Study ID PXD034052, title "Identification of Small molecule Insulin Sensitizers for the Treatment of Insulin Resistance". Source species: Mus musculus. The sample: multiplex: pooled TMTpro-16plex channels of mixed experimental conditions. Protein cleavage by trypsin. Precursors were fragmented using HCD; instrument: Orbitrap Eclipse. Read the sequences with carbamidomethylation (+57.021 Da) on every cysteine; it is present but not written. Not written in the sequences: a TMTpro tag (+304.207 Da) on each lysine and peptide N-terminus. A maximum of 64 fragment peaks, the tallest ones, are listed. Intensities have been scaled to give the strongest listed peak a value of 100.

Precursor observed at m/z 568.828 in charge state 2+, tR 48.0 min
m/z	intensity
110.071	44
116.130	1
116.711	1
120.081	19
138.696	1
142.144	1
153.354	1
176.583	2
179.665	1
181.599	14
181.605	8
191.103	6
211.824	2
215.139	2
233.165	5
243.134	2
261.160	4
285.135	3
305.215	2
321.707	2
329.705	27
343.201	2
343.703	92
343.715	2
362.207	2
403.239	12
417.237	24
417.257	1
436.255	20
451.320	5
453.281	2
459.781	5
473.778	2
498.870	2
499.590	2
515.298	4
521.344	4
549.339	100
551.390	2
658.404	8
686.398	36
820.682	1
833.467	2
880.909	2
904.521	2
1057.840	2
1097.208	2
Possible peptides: {"MLHFLTA": "high, 90%"}
PTMs: only the fixed ones
Formula: C47[13C]7H86N10[15N]2O12S
Share of listed intensity explained: 60%
Bond coverage: 5 of 6
Protein match: Ataxin-2-like protein (Atxn2l, Q7TQH0)
Position in protein: 121-127
Taxon: Mus musculus
Neutral mass: 1135.641 Da
Identified fragments:
110.071: immonium H
120.081: immonium F
191.103: y2
215.139: internal-LT
233.165: internal-FL-CO
261.160: internal-FL
285.135: internal-HF
305.215: intact tag
362.207: internal-FLT
417.237: b4++
436.255: b1
473.778: b5++
515.298: b6-H2O++
521.344: a2
549.339: b2
658.404: a3
686.398: b3
833.467: b4